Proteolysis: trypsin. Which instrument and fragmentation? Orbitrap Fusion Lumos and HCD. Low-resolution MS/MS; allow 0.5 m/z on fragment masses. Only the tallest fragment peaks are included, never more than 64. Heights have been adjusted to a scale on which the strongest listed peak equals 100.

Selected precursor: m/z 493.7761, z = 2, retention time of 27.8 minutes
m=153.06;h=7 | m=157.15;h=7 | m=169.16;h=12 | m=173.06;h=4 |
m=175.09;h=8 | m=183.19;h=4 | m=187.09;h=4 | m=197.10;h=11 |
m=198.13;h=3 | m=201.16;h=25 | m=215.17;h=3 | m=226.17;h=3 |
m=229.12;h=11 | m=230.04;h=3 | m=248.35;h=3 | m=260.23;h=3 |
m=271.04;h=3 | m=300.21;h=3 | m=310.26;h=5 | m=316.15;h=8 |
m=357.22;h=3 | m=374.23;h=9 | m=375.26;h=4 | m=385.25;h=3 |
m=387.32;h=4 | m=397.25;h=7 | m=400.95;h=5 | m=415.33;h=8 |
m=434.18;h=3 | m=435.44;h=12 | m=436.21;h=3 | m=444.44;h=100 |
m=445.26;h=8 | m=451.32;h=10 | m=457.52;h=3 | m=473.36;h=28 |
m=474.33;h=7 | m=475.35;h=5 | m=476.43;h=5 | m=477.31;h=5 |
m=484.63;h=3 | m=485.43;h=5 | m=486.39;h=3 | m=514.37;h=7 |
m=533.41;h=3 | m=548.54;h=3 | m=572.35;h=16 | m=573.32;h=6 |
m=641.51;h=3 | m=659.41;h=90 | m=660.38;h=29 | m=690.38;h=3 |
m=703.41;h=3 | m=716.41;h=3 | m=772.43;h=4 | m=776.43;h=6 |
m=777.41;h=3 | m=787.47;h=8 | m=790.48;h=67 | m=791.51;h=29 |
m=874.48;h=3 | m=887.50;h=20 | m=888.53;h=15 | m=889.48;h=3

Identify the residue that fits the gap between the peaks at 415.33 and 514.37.
The peaks are 99.04 apart, matching valine (V) with residue mass 99.07.

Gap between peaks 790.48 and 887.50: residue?
The match is proline (P): gap 97.02, residue mass 97.05.

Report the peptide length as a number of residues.
9 residues.

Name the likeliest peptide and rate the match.
VPMSVVAQR
ID confidence: very high

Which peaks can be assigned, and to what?
| m/z | ion |
|---|---|
| 175.09 | y1 +R |
| 374.23 | y3 +AQ |
| 473.36 | y4 +V |
| 572.35 | y5 +V |
| 659.41 | y6 +S |
| 790.48 | y7 +M |
| 887.50 | y8 +P |
| 444.44 | y8^2+ |
| 197.10 | b2 +VP |
| 415.33 | b4 +MS |
| 514.37 | b5 +V |
| 157.15 | y1-H2O |
| 357.22 | y3-NH3 |
| 772.43 | y7-H2O |
| 435.44 | y8-H2O^2+ |
| 310.26 | b3-H2O |
| 397.25 | b4-H2O |
| 169.16 | a2 |
| 300.21 | a3 |
| 474.33 | y4 isotope |
| 573.32 | y5 isotope |
| 660.38 | y6 isotope |
| 791.51 | y7 isotope |